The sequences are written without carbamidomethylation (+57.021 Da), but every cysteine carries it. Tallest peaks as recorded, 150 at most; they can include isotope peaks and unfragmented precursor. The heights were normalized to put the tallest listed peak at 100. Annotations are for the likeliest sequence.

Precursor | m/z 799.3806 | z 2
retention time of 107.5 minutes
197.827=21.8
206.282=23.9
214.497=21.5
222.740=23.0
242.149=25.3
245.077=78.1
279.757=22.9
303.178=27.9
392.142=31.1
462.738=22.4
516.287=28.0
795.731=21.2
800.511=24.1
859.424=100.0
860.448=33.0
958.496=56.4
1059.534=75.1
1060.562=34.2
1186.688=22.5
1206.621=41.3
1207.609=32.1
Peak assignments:
303.178 → y3+
516.287 → y5+
859.424 → y8+
958.496 → y9+
1059.534 → y10+
1206.621 → y11+
245.077 → b2+
392.142 → b3+
Best match: DEFFTVVEDNVAGR
Estimated confidence: 99%
Modifications: none
Formula: C70H104N18O25
Matched intensity: 57%
Bond coverage: 7 of 13
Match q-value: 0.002
Source protein: Vitellogenin (RvY_01073-1, A0A1D1UL42)
Species: Ramazzottius varieornatus
Cleavage: one end was not made by the enzyme

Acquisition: The study covers Ramazzottius varieornatus and Hypsibius exemplaris. Conditions of this sample: material: storage cells; treatment: starved 48 h. Proteins were proteolysed with trypsin. Tandem mass spectra were obtained on Orbitrap Exploris 480 by means of HCD fragmentation.